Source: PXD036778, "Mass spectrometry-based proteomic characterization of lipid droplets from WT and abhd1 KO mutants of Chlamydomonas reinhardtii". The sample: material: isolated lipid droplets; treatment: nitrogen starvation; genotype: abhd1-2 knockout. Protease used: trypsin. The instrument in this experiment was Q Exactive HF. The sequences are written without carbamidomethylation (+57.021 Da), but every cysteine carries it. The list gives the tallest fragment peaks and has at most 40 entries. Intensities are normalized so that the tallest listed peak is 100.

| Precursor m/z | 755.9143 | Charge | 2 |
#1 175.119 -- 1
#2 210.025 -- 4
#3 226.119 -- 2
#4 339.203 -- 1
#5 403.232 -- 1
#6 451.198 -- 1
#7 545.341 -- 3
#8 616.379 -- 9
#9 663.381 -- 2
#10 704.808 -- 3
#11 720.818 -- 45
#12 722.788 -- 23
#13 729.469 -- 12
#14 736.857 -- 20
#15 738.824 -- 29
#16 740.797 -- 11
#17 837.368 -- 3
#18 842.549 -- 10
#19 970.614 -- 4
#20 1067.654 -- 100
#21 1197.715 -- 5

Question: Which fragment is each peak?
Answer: 175.12 [y1], 226.12 [PQ internal], 339.20 [PQL internal], 545.34 [y5], 616.38 [y6], 729.47 [y7], 842.55 [y8], 970.61 [y9], 1067.65 [y10]

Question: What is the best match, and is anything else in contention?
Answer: {"GAADEPQLIASGILR": "99%"}

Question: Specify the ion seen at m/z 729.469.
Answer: For m/z 729.469, the assignment is y7: the last 7 residues (IASGILR), charge 1+.

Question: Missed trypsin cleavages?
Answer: It has none.